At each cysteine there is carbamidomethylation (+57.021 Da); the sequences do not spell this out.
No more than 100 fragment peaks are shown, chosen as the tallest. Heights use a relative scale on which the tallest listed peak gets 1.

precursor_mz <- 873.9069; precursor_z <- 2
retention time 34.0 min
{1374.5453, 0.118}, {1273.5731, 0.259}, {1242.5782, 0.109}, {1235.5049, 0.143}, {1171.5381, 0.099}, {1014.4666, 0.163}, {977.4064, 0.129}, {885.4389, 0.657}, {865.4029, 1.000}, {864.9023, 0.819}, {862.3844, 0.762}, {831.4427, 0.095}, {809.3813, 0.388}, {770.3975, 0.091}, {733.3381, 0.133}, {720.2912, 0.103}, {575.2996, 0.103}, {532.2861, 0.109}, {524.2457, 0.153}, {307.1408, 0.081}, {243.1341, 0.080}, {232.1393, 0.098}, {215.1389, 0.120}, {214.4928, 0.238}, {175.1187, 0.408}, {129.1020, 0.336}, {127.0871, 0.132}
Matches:
1. ELLREEDEMQQNGR: high
PTMs: none
Formula: C69H115N23O28S
Mass error: -0.6 ppm
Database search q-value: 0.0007
Observed mass: 1745.799 Da
Order not fixed by the main ion series: L3-R4, M9-Q10, Q11-N12
Matched peaks:
mz,ion
175.1187,y1
215.1389,a2
232.1393,y2
243.1341,b2
733.3381,y6
770.3975,b6
809.3813,y13^2
862.3844,y7
864.9023,parent-18^2
865.4029,parent-17^2
885.4389,b7
977.4064,y8
1014.4666,b8
1235.5049,y10
1273.5731,b10
1374.5453,y11-17

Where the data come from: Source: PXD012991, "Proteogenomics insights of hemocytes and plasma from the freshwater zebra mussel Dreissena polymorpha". The biological material was derived from Dreissena polymorpha. Proteins were cut into peptides with trypsin. Spectra were acquired on Q Exactive.